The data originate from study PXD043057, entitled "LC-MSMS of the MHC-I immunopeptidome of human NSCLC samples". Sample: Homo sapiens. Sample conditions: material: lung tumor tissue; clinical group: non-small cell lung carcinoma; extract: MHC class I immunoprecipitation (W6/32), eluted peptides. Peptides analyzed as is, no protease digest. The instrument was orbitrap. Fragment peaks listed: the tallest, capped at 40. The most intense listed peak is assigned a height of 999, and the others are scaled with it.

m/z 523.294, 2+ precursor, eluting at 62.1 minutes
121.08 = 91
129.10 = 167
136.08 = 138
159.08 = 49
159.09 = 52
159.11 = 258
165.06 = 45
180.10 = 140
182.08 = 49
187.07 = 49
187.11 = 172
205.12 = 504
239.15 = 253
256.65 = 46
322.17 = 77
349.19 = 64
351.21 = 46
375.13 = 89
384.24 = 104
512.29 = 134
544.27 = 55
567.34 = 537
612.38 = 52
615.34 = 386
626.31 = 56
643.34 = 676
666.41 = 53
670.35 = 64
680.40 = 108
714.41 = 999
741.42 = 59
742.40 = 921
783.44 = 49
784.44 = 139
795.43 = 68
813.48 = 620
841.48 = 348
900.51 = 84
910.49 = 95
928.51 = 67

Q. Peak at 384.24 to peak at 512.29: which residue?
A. The step is 128.05; glutamine (Q) has residue mass 128.06 and matches it.

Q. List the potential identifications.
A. VQRQMVVSV
Assignment confidence: near certain, 99%

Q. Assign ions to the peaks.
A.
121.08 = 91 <none>
129.10 = 167 <none>
136.08 = 138 <none>
159.08 = 49 <none>
159.09 = 52 <none>
159.11 = 258 <none>
165.06 = 45 <none>
180.10 = 140 <none>
182.08 = 49 <none>
187.07 = 49 <none>
187.11 = 172 <y2-H2O>
205.12 = 504 <y2>
239.15 = 253 <none>
256.65 = 46 <b4^2>
322.17 = 77 <b5^2>
349.19 = 64 <none>
351.21 = 46 <none>
375.13 = 89 <none>
384.24 = 104 <b3>
512.29 = 134 <b4>
544.27 = 55 <internal-QRQM>
567.34 = 537 <none>
612.38 = 52 <none>
615.34 = 386 <a5>
626.31 = 56 <b5-NH3>
643.34 = 676 <b5>
666.41 = 53 <none>
670.35 = 64 <none>
680.40 = 108 <none>
714.41 = 999 <a6>
741.42 = 59 <none>
742.40 = 921 <b6>
783.44 = 49 <none>
784.44 = 139 <none>
795.43 = 68 <none>
813.48 = 620 <a7>
841.48 = 348 <b7>
900.51 = 84 <a8>
910.49 = 95 <b8-H2O>
928.51 = 67 <b8>